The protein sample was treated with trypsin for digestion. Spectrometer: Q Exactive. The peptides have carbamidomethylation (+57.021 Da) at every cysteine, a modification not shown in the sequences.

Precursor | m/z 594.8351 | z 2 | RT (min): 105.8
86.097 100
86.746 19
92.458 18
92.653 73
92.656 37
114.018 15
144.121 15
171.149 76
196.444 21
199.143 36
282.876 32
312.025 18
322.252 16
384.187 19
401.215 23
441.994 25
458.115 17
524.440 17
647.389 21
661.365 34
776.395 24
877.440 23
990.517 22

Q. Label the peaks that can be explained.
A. 86.097 is immonium L/I, 171.149 is a2, 199.143 is b2, 384.187 is y3-NH3, 401.215 is y3, 661.365 is y5, 776.395 is y6, 877.440 is y7, 990.517 is y8

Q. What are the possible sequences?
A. VVITDLFPER (99%)